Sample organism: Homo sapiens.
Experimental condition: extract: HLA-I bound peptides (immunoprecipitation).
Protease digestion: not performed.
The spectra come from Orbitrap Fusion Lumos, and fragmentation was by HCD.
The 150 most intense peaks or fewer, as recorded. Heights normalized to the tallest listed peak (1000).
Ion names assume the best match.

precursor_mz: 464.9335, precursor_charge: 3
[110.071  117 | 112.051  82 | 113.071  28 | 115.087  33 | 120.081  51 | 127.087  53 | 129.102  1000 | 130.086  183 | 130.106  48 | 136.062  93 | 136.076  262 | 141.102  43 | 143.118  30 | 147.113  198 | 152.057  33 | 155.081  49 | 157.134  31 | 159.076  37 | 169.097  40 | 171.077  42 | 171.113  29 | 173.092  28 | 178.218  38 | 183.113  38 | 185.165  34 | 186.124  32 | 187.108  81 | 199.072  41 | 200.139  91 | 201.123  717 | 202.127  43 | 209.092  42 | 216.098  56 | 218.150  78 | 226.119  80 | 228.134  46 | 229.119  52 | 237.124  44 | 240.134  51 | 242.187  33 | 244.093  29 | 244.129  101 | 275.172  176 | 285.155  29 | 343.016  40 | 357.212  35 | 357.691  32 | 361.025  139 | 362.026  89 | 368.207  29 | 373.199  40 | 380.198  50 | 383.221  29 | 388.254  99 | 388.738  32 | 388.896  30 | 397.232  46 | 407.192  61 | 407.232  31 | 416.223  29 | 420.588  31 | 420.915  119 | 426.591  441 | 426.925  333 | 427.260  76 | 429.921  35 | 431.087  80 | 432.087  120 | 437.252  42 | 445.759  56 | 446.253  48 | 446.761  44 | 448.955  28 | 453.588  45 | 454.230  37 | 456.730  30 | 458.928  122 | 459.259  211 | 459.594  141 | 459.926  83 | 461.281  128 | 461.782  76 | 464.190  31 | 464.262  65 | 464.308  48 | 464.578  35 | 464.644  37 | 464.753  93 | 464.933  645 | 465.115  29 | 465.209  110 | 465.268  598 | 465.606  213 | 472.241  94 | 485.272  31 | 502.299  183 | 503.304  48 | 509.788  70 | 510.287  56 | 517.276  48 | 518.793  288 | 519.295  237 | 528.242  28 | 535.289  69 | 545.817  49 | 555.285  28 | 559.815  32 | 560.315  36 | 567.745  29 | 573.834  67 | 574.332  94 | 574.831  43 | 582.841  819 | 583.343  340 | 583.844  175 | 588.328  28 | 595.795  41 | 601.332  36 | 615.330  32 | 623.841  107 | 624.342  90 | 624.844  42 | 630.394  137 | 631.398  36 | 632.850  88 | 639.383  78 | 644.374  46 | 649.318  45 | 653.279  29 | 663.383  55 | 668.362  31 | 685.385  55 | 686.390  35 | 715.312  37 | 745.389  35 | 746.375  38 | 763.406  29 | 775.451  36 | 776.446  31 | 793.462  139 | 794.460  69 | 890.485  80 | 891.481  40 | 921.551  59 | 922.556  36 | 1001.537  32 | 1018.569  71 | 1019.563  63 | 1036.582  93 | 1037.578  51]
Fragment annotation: {"147.113": "y1", "218.150": "y2", "275.172": "y3", "388.254": "y4", "502.299": "y5", "630.394": "y6", "793.462": "y7", "397.232": "y7^2", "921.551": "y8", "461.281": "y8^2", "1036.582": "y9", "518.793": "y9^2", "582.841": "y10^2", "388.896": "y10^3", "639.383": "y11^2", "426.591": "y11^3", "229.119": "b2", "357.212": "b3", "472.241": "b4", "763.406": "b6", "446.253": "b7^2", "559.815": "b9^2", "588.328": "b10^2", "623.841": "b11^2", "129.102": "y1-H2O", "130.086": "y1-NH3", "200.139": "y2-H2O", "485.272": "y5-NH3", "1018.569": "y9-H2O", "509.788": "y9-H2O^2", "573.834": "y10-H2O^2", "574.332": "y10-NH3^2", "454.230": "b4-H2O", "745.389": "b6-H2O", "746.375": "b6-NH3", "373.199": "b6-H2O^2", "615.330": "b11-NH3^2", "201.123": "a2", "458.928": "p-H2O^3", "459.259": "p-NH3^3", "464.933": "p^3", "143.118": "internal-IG-CO", "171.113": "internal-IG", "228.134": "internal-NI", "242.187": "internal-LK", "244.129": "internal-KD", "285.155": "internal-NIG", "407.192": "internal-DKY", "519.295": "internal-YKNI", "535.289": "internal-KDKY", "136.076": "imm(Y)", "130.106": "y1-H2O M+1", "202.127": "a2 M+1", "426.925": "y11^3 M+1", "427.260": "y11^3 M+2", "459.594": "p-NH3^3 M+1", "459.926": "p-NH3^3 M+2", "461.782": "y8^2 M+1", "465.268": "p^3 M+1", "465.606": "p^3 M+2", "503.304": "y5 M+1", "510.287": "y9-H2O^2 M+1", "560.315": "b9^2 M+1", "574.831": "y10-NH3^2 M+1", "583.343": "y10^2 M+1", "583.844": "y10^2 M+2", "624.342": "b11^2 M+1", "624.844": "b11^2 M+2", "631.398": "y6 M+1", "794.460": "y7 M+1", "922.556": "y8 M+1", "1037.578": "y9 M+1"}
Putative peptide: DLKDKYKNIGAK
Certainty: 0.99
Other contenders: none close
Modified residues: none; Monoisotopic mass: 1391.7773 Da; Share of listed intensity explained: 73%; Bonds covered: 11 of 11; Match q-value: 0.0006; Neutral mass: 1391.779 Da; Residues whose order the peaks leave open: none